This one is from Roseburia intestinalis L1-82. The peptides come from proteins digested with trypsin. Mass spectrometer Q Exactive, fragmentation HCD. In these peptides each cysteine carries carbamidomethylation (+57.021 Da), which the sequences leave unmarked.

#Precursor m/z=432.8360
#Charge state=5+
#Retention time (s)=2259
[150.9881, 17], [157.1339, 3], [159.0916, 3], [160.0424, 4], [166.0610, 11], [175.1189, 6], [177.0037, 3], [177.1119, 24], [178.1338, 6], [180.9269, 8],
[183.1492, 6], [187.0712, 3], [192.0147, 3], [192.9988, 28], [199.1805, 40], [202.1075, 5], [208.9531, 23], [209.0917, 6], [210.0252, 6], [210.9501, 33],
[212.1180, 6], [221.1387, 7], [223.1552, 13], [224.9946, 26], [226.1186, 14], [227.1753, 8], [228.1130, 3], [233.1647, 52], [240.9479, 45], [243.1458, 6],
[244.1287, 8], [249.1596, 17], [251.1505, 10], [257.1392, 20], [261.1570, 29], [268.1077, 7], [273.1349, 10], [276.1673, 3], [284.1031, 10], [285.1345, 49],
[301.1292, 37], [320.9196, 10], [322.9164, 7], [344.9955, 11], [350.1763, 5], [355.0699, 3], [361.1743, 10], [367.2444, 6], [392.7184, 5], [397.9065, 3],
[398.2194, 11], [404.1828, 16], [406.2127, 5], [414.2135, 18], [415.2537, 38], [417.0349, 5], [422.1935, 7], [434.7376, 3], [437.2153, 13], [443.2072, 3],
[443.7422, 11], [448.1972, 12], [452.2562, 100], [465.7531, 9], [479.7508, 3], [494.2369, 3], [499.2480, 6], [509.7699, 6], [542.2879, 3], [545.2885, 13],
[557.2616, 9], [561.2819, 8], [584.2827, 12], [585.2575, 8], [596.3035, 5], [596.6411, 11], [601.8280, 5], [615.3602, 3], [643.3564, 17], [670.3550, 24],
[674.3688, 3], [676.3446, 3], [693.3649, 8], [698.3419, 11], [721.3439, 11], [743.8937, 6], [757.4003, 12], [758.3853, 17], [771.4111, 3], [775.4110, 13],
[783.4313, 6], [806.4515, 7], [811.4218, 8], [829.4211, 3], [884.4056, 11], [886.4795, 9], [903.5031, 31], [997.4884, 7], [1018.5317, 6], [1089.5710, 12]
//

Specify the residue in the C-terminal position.
It is lysine (K).

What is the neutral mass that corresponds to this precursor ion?
Using (m/z − 1.00728) × 5, the mass is 2159.144 Da.

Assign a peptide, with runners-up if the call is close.
FLLYHFHIADPIRFENK
Confidence in the match: 99%
Alternative assignments: none

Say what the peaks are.
693.3649 -> y5, 806.4515 -> y6, 903.5031 -> y7, 452.2562 -> y7(2+), 1018.5317 -> y8, 509.7699 -> y8(2+), 1089.5710 -> y9, 545.2885 -> y9(2+), 601.8280 -> y10(2+), 670.3550 -> y11(2+), 743.8937 -> y12(2+), 596.3035 -> y14(3+), 261.1570 -> b2, 674.3688 -> b5, 479.7508 -> b7(2+), 244.1287 -> y2-NH3, 676.3446 -> y5-NH3, 886.4795 -> y7-NH3, 443.7422 -> y7-NH3(2+), 243.1458 -> b2-H2O, 233.1647 -> a2, 367.2444 -> PIR internal, 398.2194 -> FHI internal, 414.2135 -> LYH internal, 422.1935 -> HFH internal, 437.2153 -> HIAD internal, 448.1972 -> YHF internal, 561.2819 -> LYHF internal, 585.2575 -> YHFH internal, 643.3564 -> PIRFE internal, 757.4003 -> PIRFEN internal

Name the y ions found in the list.
y5, y6, y7, y8, y9, y10, y11, y12 and y14.

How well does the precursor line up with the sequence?
Theoretical m/z = 432.8336, thus error = +5.5 ppm.

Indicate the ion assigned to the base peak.
The peak at m/z 452.2562 is assigned to y7(2+), which represents the last 7 residues (PIRFENK), charge 2+.

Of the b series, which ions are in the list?
b2, b5 and b7.